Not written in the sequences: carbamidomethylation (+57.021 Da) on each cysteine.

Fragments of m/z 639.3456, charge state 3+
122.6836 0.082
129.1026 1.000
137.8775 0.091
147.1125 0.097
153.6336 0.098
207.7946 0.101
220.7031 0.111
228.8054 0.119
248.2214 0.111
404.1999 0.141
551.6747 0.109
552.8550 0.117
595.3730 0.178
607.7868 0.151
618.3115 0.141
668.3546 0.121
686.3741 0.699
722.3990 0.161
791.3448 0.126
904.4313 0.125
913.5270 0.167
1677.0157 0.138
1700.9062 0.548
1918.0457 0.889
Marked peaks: {"147.1125": "y1+", "686.3741": "y6+", "913.5270": "y8+", "1700.9062": "y15+", "791.3448": "b7+", "904.4313": "b8+", "129.1026": "y1-H2O+", "668.3546": "y6-H2O+"}
Putative peptide: SKEESTEIVVKPDVVEK [probable]
Explained intensity: 51% | Backbone bonds with an ion: 6 of 16 | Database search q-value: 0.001 | Source protein: Talin-1 isoform X1 (LOC113499982, A0A7E5W6Y1) | Location: 2371-2387 | Organism: Trichoplusia ni | Observed mass: 1915.015 Da

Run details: Organisms in this study: Spodoptera frugiperda and Trichoplusia ni. Sample details: strain: High Five; material: cells; extract: tryptic peptides, high pH reversed-phase prefractionated; method: MaxQuant Andromeda peak list, HCD FTMS. The peptides result from digestion with trypsin. Processing: isotope clusters collapsed and converted to charge 1; other peaks left as measured.